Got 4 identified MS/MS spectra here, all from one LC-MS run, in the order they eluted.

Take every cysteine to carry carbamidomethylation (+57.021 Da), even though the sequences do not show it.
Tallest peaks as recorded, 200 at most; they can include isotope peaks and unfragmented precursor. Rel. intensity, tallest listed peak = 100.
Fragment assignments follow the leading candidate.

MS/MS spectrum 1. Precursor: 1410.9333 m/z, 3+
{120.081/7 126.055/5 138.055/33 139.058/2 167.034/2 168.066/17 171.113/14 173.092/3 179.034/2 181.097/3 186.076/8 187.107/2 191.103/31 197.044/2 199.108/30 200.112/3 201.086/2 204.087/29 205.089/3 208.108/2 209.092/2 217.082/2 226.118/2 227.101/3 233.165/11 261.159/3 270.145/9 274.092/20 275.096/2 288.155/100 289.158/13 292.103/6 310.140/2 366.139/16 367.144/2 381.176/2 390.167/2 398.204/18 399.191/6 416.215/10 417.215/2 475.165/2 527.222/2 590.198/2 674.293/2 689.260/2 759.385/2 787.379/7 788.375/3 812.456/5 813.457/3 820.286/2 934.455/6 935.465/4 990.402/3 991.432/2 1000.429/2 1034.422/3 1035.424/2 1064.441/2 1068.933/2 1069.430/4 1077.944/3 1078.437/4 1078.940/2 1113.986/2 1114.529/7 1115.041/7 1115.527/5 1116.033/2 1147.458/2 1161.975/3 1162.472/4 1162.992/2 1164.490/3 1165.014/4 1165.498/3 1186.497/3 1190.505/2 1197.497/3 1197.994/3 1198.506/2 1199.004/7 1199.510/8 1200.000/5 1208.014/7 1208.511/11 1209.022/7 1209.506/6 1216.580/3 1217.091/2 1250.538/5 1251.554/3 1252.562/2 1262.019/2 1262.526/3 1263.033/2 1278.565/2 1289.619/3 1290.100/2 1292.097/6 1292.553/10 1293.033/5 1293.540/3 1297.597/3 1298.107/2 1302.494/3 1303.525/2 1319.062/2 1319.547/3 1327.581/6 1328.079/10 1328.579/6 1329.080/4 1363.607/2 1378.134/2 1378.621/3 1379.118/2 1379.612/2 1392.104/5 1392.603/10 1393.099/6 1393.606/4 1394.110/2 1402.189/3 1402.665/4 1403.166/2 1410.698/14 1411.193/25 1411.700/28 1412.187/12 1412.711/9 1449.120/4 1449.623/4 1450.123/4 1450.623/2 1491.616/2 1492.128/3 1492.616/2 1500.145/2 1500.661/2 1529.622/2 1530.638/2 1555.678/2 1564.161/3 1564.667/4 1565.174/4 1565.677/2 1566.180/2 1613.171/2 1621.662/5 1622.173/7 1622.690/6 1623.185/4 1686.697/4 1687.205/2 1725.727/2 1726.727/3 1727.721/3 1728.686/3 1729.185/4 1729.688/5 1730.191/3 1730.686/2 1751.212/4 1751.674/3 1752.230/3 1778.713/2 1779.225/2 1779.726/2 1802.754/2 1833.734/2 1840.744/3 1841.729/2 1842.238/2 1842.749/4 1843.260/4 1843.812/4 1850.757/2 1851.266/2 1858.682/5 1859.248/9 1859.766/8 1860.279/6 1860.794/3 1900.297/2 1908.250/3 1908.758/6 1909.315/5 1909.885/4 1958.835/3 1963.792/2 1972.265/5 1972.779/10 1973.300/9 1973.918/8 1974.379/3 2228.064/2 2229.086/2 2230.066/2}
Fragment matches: 191.103 y2 +TA; 288.155 y3 +P; 416.215 y4 +Q; 261.159 b2 +FL; 787.379 b6; 934.455 b7 +F; 1250.538 b11; 1725.727 b15; 1840.744 b16 +D; 1113.986 b19++ +RET; 1164.490 b20++ +T; 1208.014 b21++ +S; 1327.581 b24++ +PAA; 1392.104 b25++ +E; 1449.120 b26++ +N; 1564.161 b28++ +TE; 1621.662 b29++ +D; 173.092 y2-H2O; 270.145 y3-H2O; 398.204 y4-H2O; 399.191 y4-NH3; 990.402 b17-NH3++; 1199.004 b21-H2O++; 1319.062 b24-NH3++; 1555.678 b28-NH3++; 1613.171 b29-NH3++; 1963.792 b35-NH3++; 233.165 a2; 759.385 a6; 171.113 int. PT-CO; 181.097 int. PT-H2O; 199.108 int. PT; 201.086 int. AE; 209.092 int. PE-H2O; 217.082 int. TD; 226.118 int. QP; 227.101 int. PE; 390.167 int. PEY; 475.165 int. TEDE; 527.222 int. PEYH; 674.293 int. PEYHF; 120.081 Imm-F; 200.112 int. PT 13C; 289.158 y3 13C; 417.215 y4 13C; 935.465 b7 13C; 1199.510 b21-H2O++ 13C; 1208.511 b21++ 13C; 1209.022 b21++ 13C2; 1328.079 b24++ 13C; 1328.579 b24++ 13C2; 1329.080 b24++ 13C3; 1392.603 b25++ 13C; 1393.099 b25++ 13C2; 1393.606 b25++ 13C3; 1449.623 b26++ 13C; 1450.123 b26++ 13C2; 1450.623 b26++ 13C3; 1564.667 b28++ 13C; 1565.174 b28++ 13C2; 1565.677 b28++ 13C3; 1622.173 b29++ 13C; 1726.727 b15 13C; 1727.721 b15 13C2
Proposed peptide: FLPEYHFGGSDLCSDDRETTSPAAENTEDEETDVQPTA - 90%
Modifications: only the fixed ones; Theoretical neutral mass: 4229.7768 Da; Share of listed intensity explained: 43%; Organism: Dicentrarchus labrax

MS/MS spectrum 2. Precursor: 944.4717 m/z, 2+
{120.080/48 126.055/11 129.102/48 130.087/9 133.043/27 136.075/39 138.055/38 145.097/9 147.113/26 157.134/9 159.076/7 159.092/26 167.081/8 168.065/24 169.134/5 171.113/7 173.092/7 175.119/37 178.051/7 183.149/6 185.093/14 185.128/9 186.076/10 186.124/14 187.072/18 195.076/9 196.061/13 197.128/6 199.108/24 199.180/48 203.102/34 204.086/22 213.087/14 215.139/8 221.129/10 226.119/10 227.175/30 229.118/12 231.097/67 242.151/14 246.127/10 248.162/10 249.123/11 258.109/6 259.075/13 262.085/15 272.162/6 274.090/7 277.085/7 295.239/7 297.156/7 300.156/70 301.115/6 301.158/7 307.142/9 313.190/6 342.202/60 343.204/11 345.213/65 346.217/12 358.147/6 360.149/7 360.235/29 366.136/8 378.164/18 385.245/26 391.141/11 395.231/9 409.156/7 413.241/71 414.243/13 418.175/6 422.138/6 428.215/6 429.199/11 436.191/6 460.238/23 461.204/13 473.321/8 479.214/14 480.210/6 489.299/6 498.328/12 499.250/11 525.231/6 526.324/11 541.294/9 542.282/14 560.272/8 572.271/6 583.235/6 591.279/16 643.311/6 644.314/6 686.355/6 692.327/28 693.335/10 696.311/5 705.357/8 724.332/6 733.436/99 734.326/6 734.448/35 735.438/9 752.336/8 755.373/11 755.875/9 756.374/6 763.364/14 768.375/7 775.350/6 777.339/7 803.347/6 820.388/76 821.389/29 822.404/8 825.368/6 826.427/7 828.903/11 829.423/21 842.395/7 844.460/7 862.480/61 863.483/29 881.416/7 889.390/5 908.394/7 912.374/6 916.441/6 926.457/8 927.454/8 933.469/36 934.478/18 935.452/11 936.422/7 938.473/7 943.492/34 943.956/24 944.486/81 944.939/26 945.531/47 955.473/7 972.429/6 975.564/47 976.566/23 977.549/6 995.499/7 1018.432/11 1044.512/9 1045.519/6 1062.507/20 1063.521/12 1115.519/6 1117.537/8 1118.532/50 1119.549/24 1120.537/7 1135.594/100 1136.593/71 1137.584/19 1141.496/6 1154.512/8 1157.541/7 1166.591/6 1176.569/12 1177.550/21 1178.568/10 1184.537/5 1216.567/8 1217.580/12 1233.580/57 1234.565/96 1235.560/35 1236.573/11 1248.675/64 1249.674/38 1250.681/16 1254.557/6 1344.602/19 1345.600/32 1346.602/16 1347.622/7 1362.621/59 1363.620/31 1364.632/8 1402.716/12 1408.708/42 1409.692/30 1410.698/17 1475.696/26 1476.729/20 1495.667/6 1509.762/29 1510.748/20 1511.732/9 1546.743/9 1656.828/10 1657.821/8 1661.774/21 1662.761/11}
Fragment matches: 147.113 y1 +K; 248.162 y2 +T; 345.213 y3 +P; 460.238 y4 +D; 591.279 y5 +M; 692.327 y6 +T; 763.364 y7 +A; 820.388 y8 +G; 933.469 y9 +I; 1062.507 y10 +E; 1177.550 y11 +N[+0.9840]; 1234.565 y12 +G; 1362.621 y13 +Q; 1475.696 y14 +L; 1546.743 y15 +A; 1661.774 y16 +D; 227.175 b2 +IL; 342.202 b3 +D; 413.241 b4 +A; 526.324 b5 +L; 826.427 b8 +QGN[+0.9840]; 955.473 b9 +E; 129.102 y1-H2O; 130.087 y1-NH3; 916.441 y9-NH3; 1044.512 y10-H2O; 1216.567 y12-H2O; 1344.602 y13-H2O; 1345.600 y13-NH3; 395.231 b4-H2O; 199.180 a2; 385.245 a4; 498.328 a5; 242.151 int. IGA; 300.156 int. LDA; 301.115 int. QGN[+0.9840]; 313.190 int. ALQ; 428.215 int. DALQ; 301.158 int. LDA 13C; 343.204 b3 13C; 346.217 y3 13C; 414.243 b4 13C; 693.335 y6 13C; 821.389 y8 13C; 934.478 y9 13C; 1045.519 y10-H2O 13C; 1235.560 y12 13C; 1236.573 y12 13C2; 1346.602 y13-NH3 13C; 1363.620 y13 13C; 1364.632 y13 13C2
Proposed peptide: ILDALQGN[+0.9840]EIGATMDPTK - 90%; or ILDALQ[+0.9840]GNEIGATMDPTK - 5%
Same sequence; the site is what is uncertain.
Modifications: deamidation on N8; Theoretical neutral mass: 1886.9295 Da; Share of listed intensity explained: 34%; Organism: Dicentrarchus labrax

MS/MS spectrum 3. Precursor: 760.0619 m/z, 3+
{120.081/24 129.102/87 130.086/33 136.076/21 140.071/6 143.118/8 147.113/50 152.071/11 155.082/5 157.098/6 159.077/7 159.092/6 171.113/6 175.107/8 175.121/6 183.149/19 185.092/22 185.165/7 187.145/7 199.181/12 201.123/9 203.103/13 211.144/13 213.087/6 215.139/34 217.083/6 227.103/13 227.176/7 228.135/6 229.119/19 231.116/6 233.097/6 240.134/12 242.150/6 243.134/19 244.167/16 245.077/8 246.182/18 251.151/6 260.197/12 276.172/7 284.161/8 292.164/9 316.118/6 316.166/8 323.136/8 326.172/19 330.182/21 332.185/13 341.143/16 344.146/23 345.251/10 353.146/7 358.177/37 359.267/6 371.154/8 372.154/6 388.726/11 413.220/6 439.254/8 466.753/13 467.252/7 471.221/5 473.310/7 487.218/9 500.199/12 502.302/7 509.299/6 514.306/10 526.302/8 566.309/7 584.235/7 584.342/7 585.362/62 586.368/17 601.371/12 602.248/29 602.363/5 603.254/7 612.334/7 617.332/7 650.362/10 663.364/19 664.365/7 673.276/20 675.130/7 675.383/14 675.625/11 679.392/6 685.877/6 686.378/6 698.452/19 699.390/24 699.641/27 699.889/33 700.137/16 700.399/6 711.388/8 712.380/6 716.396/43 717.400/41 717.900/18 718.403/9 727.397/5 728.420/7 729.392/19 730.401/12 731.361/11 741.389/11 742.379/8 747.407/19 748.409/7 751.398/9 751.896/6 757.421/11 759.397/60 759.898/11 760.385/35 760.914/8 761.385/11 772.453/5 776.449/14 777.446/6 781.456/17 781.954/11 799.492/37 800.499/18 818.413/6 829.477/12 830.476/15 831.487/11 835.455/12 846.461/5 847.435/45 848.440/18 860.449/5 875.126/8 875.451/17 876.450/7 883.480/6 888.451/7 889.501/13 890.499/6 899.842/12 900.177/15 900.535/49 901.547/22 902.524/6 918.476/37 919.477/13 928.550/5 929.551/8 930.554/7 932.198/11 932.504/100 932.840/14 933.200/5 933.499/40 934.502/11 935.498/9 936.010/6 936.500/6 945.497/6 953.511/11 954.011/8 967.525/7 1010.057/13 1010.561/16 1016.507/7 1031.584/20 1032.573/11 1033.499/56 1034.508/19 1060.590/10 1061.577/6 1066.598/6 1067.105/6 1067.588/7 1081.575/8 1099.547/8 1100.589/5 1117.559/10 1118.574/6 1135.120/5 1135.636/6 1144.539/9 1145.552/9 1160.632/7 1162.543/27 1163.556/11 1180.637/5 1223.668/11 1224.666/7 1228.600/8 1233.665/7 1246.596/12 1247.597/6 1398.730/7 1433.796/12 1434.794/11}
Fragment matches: 147.113 y1 +K; 260.197 y2 +L; 359.267 y3 +V; 585.362 y5 +PE; 698.452 y6 +L; 799.492 y7 +T; 900.535 y8 +T; 1031.584 y9 +M; 1160.632 y10 +E; 747.407 b6; 1117.559 b10; 1246.596 b11 +E; 129.102 y1-H2O; 130.086 y1-NH3; 213.087 b2-H2O; 341.143 b3-H2O; 729.392 b6-H2O; 883.480 b8-H2O; 1099.547 b10-H2O; 1228.600 b11-H2O; 203.103 a2; 326.172 int. PEV; 371.154 int. PGSE; 439.254 int. LPEV; 500.199 int. PGSEE; 120.081 Imm-F; 586.368 y5 13C; 730.401 b6-H2O 13C; 748.409 b6 13C; 800.499 y7 13C; 1247.597 b11 13C
Proposed peptide: ETQFKLPGSEEMTTLPEVLK with an M+1 precursor - 90%
Modifications: none; Theoretical neutral mass: 2276.1610 Da; Share of listed intensity explained: 23%; Organism: Dicentrarchus labrax

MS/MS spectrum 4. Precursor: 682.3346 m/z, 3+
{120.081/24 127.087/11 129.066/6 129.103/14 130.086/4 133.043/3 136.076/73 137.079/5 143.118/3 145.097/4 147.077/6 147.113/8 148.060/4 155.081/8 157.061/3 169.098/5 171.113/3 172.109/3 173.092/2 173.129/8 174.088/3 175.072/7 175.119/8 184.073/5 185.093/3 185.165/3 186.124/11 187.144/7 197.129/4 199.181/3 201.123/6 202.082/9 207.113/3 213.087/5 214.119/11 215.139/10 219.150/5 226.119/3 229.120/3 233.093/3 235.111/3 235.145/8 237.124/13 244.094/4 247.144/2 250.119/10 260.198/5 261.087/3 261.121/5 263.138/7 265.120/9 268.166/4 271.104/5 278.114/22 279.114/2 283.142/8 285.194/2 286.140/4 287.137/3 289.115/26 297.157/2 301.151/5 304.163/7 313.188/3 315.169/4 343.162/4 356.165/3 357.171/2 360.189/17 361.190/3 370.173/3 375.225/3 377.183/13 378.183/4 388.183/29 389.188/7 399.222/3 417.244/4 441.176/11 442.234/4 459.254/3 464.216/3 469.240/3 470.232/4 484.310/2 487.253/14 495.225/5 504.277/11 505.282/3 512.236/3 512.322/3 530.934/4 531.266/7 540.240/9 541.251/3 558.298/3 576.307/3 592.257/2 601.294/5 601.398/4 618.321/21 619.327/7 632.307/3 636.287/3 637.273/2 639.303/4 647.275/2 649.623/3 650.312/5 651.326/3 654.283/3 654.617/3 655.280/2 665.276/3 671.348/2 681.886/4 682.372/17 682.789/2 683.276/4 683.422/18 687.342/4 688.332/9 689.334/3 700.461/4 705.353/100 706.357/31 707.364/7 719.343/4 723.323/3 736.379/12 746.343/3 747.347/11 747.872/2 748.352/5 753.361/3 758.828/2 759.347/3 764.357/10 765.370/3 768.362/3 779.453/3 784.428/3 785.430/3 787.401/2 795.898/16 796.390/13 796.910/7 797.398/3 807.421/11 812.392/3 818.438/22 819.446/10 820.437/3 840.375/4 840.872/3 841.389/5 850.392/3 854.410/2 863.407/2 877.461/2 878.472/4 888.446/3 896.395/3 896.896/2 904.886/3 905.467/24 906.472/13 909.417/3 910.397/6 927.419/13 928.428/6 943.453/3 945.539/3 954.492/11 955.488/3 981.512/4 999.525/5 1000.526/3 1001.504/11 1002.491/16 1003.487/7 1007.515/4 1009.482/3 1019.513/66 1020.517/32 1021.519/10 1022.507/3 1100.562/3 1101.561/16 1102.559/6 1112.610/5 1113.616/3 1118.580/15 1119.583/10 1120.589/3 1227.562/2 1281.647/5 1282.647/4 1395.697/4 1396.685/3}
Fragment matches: 148.060 y1 +E; 304.163 y2 +R; 417.244 y3 +L; 504.277 y4 +S; 618.321 y5 +N; 705.353 y6 +S; 818.438 y7 +I; 905.467 y8 +S; 1019.513 y9 +N; 1118.580 y10 +V; 1281.647 y11 +Y; 1395.697 y12 +N; 175.072 b2 +SS; 289.115 b3 +N; 388.183 b4 +V; 487.253 b5 +V; 650.312 b6 +Y; 764.357 b7 +N; 927.419 b8 +Y; 1227.562 b11 +VNS; 287.137 y2-NH3; 601.294 y5-NH3; 301.151 y5-NH3++; 687.342 y6-H2O; 688.332 y6-NH3; 888.446 y8-NH3; 1001.504 y9-H2O; 1002.491 y9-NH3; 1100.562 y10-H2O; 1101.561 y10-NH3; 157.061 b2-H2O; 271.104 b3-H2O; 370.173 b4-H2O; 469.240 b5-H2O; 632.307 b6-H2O; 746.343 b7-H2O; 909.417 b8-H2O; 910.397 b8-NH3; 147.077 a2; 261.121 a3; 360.189 a4; 459.254 a5; 173.129 int. SI-CO; 174.088 int. SN-CO; 184.073 int. SN-H2O; 186.124 int. NV-CO; 201.123 int. SI; 202.082 int. SN; 214.119 int. NV; 235.145 int. VY-CO; 250.119 int. YN-CO; 263.138 int. VY; 278.114 int. YN; 297.157 int. NSI-H2O; 313.188 int. NVV; 315.169 int. NSI; 377.183 int. VYN; 441.176 int. YNY; 464.216 int. YVNS; 136.076 Imm-Y; 137.079 Imm-Y 13C; 361.190 a4 13C; 378.183 int. VYN 13C; 389.188 b4 13C; 505.282 y4 13C; 619.327 y5 13C; 689.334 y6-NH3 13C; 706.357 y6 13C; 707.364 y6 13C2; 819.446 y7 13C; 906.472 y8 13C; 928.428 b8 13C; 1003.487 y9-NH3 13C; 1020.517 y9 13C; 1021.519 y9 13C2; 1102.559 y10-NH3 13C; 1119.583 y10 13C; 1120.589 y10 13C2; 1282.647 y11 13C
Proposed peptide: SSNVVYNYVNSISNSLRE - 99%
Modifications: none; Theoretical neutral mass: 2043.9861 Da; Share of listed intensity explained: 61%; Organism: Dicentrarchus labrax

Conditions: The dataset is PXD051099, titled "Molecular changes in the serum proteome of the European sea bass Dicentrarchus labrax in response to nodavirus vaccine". Species of origin: Dicentrarchus labrax. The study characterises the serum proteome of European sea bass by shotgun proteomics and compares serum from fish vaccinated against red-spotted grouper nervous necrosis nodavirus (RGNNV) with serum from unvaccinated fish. Sample details: material: blood serum. Digestion: trypsin. The instrument used was Orbitrap Exploris 480.